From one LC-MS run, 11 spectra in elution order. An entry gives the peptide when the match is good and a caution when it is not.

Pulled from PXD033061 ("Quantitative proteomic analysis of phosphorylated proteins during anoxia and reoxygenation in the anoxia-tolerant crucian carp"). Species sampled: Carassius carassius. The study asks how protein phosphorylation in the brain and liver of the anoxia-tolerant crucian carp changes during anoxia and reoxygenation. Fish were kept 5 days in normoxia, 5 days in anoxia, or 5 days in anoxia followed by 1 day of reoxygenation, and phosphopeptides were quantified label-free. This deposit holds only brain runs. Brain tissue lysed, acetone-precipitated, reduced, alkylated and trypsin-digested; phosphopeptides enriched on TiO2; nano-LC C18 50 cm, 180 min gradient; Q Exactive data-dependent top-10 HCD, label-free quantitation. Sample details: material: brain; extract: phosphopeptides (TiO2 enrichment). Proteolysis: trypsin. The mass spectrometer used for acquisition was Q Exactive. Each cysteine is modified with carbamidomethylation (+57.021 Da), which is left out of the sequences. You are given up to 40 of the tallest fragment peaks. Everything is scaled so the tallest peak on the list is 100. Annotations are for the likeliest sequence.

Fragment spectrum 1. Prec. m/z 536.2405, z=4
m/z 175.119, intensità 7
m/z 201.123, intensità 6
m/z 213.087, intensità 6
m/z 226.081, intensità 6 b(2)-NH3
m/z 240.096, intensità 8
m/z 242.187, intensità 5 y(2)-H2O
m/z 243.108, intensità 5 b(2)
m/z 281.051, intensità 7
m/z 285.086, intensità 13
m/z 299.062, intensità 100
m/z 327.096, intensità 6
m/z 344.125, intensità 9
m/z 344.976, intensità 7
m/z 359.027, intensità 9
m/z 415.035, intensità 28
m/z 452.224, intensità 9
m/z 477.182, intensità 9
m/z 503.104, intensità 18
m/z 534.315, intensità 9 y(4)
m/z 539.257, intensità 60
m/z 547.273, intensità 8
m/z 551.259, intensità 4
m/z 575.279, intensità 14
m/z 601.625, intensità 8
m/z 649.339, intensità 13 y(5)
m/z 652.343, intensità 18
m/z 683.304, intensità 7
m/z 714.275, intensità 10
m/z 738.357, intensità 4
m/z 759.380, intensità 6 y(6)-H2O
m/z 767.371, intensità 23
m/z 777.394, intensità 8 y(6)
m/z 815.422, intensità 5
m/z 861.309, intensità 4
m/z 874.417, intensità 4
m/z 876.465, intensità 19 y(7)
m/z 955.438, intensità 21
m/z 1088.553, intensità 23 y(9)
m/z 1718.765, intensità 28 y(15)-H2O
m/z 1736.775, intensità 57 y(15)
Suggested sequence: NQYGSSHS(+79.97)LPDVQDHHIK
P(correct): 0.35
Other possibilities: NQYGS(+79.97)SHSLPDVQDHHIK [0.20]; NQYGSS(+79.97)HSLPDVQDHHIK [0.20]; NQY(+79.97)GSSHSLPDVQDHHIK [0.15]
Same sequence; the site is what is uncertain.

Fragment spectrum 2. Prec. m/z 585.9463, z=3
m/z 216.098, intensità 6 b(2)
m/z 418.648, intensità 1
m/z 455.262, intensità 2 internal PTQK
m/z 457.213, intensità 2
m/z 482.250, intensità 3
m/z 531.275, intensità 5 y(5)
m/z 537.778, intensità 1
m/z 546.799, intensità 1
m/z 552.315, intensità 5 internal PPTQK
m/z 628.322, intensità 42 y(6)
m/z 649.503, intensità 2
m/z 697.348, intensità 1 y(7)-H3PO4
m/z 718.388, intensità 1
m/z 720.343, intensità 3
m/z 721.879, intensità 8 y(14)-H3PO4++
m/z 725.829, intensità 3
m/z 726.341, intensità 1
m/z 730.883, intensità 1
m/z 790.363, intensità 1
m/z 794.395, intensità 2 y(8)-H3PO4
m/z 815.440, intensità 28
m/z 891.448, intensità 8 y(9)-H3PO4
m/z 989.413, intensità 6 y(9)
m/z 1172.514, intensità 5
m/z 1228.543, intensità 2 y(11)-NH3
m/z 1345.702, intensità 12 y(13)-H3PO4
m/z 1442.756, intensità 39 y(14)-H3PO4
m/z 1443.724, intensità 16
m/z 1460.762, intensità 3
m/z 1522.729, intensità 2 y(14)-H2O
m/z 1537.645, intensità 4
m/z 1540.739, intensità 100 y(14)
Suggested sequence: TNPPTQKPPS(+79.97)PPMAGR
P(correct): 0.90
Other possibilities: none
Modifications: phosphorylation on S10; Molecular formula: C72H119N22O25PS

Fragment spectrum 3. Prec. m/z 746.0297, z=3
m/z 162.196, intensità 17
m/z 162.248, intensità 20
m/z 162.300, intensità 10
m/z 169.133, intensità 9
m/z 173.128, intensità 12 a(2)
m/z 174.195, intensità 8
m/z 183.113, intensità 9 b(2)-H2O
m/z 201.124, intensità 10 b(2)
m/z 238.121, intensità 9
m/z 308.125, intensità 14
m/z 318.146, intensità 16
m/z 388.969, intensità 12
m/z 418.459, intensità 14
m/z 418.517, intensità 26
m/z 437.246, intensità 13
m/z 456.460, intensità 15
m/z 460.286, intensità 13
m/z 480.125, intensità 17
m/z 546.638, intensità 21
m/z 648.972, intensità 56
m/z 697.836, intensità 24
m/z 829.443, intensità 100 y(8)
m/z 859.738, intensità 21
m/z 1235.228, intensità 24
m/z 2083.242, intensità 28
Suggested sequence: VTAS(+79.97)PVTSGETTPVPGDGVEKK
P(correct): 0.25
Other possibilities: VTASPVTSGETT(+79.97)PVPGDGVEKK [0.20]; VTASPVTSGET(+79.97)TPVPGDGVEKK [0.05]; anything else [0.50]
Same sequence; the site is what is uncertain.

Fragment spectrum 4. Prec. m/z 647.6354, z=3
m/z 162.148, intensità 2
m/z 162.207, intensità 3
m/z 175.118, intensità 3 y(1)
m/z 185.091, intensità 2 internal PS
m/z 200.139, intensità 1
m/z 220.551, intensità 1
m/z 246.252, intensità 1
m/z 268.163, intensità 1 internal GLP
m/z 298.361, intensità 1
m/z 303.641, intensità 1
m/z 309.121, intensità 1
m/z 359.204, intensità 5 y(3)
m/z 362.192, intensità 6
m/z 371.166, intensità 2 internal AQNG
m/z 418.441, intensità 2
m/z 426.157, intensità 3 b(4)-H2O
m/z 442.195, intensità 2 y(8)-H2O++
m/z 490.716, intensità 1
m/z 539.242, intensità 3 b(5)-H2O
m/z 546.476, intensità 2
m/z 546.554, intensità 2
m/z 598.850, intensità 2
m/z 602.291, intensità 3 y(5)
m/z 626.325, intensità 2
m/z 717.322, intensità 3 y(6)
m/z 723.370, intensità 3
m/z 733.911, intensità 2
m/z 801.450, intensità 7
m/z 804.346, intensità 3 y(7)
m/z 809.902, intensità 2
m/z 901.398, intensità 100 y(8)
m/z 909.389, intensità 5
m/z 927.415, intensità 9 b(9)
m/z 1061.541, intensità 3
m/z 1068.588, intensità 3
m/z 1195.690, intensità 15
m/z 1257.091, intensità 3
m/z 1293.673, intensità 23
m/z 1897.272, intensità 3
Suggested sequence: EGEQIAQNGLPSDQDSPR
P(correct): 0.90
Other possibilities: none
Modifications: none; Molecular formula: C78H125N25O33

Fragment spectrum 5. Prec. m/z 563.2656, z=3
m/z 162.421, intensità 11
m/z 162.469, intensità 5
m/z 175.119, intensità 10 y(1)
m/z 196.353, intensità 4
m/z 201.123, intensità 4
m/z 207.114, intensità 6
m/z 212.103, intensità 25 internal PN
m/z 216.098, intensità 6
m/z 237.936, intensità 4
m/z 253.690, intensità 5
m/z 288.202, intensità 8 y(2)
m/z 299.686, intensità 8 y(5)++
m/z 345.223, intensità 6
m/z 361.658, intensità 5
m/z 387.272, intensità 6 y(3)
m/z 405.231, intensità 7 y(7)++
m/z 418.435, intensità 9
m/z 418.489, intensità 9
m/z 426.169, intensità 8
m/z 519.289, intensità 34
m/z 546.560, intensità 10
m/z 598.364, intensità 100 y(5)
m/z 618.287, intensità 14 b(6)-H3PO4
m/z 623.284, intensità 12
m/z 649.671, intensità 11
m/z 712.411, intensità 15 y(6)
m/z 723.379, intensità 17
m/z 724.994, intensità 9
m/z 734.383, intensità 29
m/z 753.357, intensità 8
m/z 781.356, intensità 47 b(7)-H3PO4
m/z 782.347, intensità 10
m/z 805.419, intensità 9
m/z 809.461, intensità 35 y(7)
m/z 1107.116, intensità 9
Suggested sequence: S(+79.97)ASKDFYPNPNVLR
P(correct): 0.55
Other possibilities: SAS(+79.97)KDFYPNPNVLR [0.40]
Same sequence; the site is what is uncertain.

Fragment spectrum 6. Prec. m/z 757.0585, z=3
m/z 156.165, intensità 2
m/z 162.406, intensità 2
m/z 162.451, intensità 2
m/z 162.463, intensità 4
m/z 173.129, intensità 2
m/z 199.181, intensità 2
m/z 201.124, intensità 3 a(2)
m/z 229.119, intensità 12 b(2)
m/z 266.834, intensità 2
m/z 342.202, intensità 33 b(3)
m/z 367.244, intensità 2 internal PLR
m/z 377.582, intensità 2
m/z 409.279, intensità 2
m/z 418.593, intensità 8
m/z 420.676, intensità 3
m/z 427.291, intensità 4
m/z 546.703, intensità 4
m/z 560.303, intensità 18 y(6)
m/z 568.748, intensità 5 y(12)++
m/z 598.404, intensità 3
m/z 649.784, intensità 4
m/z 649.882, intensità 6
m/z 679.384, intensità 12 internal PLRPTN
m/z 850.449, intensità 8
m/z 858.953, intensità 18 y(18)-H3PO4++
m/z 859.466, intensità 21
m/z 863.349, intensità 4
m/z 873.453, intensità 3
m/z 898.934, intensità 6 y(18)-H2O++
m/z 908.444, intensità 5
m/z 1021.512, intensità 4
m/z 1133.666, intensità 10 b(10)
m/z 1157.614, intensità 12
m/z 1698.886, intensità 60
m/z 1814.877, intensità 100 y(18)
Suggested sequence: LDLIPLRPTNPPGASS(+79.97)PGATSK
P(correct): 0.45
Other possibilities: LDLIPLRPTNPPGAS(+79.97)SPGATSK [0.10]; anything else [0.45]
Same sequence; the site is what is uncertain.

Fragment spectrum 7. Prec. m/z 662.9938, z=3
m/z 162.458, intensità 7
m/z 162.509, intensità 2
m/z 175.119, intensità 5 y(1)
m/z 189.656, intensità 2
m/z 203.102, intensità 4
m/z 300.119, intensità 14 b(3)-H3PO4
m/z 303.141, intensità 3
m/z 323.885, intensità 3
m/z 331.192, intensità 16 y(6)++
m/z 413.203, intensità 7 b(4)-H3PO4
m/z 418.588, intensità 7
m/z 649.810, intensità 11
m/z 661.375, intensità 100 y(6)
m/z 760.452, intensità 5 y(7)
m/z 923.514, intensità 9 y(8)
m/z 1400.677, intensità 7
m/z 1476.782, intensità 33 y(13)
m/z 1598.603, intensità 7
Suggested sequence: T(+79.97)ESLPLSQQYVPFGGKR
P(correct): 0.45
Other possibilities: TES(+79.97)LPLSQQYVPFGGKR [0.40]; anything else [0.15]
Same sequence; the site is what is uncertain.

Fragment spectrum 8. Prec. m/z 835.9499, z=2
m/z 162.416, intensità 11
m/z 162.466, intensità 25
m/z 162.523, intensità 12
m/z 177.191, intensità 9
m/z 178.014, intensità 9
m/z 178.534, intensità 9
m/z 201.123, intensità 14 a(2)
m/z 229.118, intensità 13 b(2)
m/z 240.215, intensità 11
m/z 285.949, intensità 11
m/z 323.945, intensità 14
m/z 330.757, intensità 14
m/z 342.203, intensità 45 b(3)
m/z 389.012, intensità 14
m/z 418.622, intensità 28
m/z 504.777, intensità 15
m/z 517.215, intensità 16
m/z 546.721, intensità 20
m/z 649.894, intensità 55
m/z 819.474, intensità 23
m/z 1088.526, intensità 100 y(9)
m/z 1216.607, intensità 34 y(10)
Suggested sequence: DILLKDDLEEIQAR
P(correct): 0.90
Other possibilities: none
Modifications: none; Molecular formula: C72H123N19O26

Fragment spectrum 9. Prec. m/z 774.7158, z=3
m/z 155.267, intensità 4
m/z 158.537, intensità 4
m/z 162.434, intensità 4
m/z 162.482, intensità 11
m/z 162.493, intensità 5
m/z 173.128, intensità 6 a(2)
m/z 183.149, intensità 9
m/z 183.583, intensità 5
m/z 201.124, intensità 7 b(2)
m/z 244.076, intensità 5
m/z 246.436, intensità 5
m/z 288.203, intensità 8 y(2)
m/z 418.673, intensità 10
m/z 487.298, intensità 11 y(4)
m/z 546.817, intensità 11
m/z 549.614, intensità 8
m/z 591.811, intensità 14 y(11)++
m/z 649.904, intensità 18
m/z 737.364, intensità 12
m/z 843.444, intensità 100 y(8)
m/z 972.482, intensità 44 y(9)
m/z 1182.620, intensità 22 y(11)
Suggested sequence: SLSS(+79.97)PTVTLSSPLEGANNAQIR
P(correct): 0.45
Other possibilities: SLSSPTVTLSS(+79.97)PLEGANNAQIR [0.20]; SLS(+79.97)SPTVTLSSPLEGANNAQIR [0.10]; SLSSPTVT(+79.97)LSSPLEGANNAQIR [0.05]; anything else [0.20]
Same sequence; the site is what is uncertain.

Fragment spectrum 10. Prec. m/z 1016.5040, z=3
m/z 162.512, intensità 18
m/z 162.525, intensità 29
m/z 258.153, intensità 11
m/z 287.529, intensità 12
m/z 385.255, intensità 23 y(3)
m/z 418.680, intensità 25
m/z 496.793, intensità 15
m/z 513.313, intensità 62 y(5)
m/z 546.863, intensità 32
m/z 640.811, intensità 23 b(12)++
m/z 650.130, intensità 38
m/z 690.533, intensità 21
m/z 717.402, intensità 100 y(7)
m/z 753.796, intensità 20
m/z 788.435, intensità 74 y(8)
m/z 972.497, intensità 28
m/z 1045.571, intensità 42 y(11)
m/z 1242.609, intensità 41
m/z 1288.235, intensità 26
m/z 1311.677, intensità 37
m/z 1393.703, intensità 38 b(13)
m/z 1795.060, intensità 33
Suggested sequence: INSVSNLHSVNDLLNS(+79.97)SQGSLAGFGAPLR
P(correct): 0.50
Other possibilities: INSVSNLHSVNDLLNSS(+79.97)QGSLAGFGAPLR [0.40]
Same sequence; the site is what is uncertain.

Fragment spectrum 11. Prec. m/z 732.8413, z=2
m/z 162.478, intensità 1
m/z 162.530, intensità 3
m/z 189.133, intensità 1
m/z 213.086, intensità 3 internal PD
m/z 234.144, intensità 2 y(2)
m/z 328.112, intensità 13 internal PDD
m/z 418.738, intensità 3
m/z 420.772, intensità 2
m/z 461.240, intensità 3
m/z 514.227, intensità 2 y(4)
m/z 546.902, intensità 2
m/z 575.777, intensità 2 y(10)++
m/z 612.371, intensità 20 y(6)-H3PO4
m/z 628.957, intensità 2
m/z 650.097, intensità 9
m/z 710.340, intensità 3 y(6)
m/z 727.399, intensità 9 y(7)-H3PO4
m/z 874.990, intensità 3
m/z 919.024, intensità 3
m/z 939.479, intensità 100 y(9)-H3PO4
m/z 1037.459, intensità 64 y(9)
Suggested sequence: QWLPDDPVS(+79.97)LSK
P(correct): 0.90
Other possibilities: QWLPDDPVSLS(+79.97)K [0.10]
Same sequence; the site is what is uncertain.
Modifications: phosphorylation on S9; Molecular formula: C63H98N15O23P